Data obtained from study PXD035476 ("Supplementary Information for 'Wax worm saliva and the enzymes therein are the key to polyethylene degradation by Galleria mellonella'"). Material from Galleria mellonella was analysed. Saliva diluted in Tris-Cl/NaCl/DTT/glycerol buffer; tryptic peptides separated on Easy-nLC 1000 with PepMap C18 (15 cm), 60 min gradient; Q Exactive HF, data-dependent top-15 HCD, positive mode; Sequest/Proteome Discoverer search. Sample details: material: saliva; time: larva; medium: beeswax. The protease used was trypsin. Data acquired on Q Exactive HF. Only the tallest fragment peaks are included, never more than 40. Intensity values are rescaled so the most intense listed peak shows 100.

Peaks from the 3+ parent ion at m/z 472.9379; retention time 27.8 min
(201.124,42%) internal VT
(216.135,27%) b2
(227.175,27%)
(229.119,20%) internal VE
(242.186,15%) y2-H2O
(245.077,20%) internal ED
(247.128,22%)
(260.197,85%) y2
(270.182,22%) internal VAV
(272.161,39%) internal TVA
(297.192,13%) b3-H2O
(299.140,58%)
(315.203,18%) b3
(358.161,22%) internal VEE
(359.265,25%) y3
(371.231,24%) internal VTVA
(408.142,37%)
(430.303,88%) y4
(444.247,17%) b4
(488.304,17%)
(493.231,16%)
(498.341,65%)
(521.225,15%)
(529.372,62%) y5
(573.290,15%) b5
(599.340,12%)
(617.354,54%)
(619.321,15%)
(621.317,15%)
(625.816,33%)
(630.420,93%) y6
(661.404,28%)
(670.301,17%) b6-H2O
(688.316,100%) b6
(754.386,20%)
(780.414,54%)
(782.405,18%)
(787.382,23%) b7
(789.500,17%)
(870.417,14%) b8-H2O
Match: SKVEEDVTVAVLK, secure
Theoretical neutral mass: 1415.7872 Da; Matched intensity: 60%; Bond coverage: 10 of 12; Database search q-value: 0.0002; Organism: Galleria mellonella; Precursor neutral mass: 1415.792 Da; Order not fixed by the main ion series: S1-K2, L12-K13